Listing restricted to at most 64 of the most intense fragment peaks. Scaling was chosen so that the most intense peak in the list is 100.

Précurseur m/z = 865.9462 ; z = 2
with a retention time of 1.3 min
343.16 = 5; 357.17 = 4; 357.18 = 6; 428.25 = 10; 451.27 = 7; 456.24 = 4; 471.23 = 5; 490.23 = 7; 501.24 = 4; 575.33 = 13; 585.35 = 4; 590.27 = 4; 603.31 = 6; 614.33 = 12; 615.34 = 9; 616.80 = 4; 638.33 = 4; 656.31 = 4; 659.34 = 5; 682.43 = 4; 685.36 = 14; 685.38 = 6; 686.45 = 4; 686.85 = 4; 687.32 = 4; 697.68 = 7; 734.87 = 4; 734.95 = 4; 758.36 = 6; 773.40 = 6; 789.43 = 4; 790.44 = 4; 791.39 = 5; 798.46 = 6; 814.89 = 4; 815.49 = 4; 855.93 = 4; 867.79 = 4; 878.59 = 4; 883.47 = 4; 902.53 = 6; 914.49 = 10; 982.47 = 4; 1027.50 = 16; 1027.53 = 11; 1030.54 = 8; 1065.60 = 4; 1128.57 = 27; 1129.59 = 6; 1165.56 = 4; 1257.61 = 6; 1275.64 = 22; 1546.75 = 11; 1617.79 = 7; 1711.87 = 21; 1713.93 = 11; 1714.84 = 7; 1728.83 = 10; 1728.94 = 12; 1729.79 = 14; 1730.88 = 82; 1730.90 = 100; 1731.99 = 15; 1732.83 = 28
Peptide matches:
1. IAGDVFTNDIAYYLR - very strong
Mods: none
Formula: C80H119N19O24
Calculated monoisotopic mass: 1729.8675 Da
Matched intensity: 35%
Bonds covered: 9 of 14
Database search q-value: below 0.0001
Protein: Cell shape-determining protein MreB (mreB, A0A3M7TD22)
Observed mass: 1729.878 Da
Peak labels: y3 451.27, y4 614.33, y5 685.36, y8 1027.53, y9 1128.57, y10 1275.64, y10^2+ 638.33, y13 1546.75, y14 1617.79, b4 357.18, b5 456.24, b6 603.31, y10-18 1257.61, a5 428.25, prec 1730.88, internal NDI 343.16

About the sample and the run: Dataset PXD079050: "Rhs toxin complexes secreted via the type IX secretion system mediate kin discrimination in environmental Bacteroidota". The material is from Chryseobacterium nematophagum. Sample conditions: material: culture supernatant (secreted proteins); time: overnight culture; extract: TCA precipitation. Enzyme used for proteolysis: trypsin. Mass spectrometer: timsTOF HT.